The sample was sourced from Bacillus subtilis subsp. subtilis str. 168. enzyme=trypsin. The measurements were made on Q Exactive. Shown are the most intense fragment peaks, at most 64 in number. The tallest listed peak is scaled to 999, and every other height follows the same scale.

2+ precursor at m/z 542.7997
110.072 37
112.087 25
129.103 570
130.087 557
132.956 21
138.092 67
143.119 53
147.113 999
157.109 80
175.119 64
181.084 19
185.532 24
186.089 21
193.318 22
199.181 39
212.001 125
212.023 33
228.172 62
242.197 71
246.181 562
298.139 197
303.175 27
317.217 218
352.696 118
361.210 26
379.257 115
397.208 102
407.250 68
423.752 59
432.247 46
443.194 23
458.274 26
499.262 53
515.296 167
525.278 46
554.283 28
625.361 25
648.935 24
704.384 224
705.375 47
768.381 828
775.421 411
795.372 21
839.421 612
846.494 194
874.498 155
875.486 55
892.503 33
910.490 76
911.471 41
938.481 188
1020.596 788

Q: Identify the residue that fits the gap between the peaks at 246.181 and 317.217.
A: Gap 71.036: alanine (A), residue mass 71.037.

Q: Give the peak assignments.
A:
- y1+ +K, 147.113
- y2+ +V, 246.181
- y3+ +A, 317.217
- y4+ +D, 432.247
- b3+ +RIH, 407.250
- b4+ +M[+15.9949], 554.283
- b6+ +VD, 768.381
- b7+ +A, 839.421
- b8+ +V, 938.481
- y1-H2O+, 129.103
- y1-NH3+, 130.087
- y2-H2O+, 228.172
- y8-H2O+, 910.490
- y8-NH3+, 911.471
- b6-CH4SO+, 704.384
- b7-CH4SO+, 775.421
- a2+, 242.197
- a3+, 379.257
- H immonium, 110.072
- R-NH3 immonium, 112.087

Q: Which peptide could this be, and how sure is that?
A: RIHM[+15.9949]VDAVK [99%]

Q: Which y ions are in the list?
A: y1, y2, y3 and y4.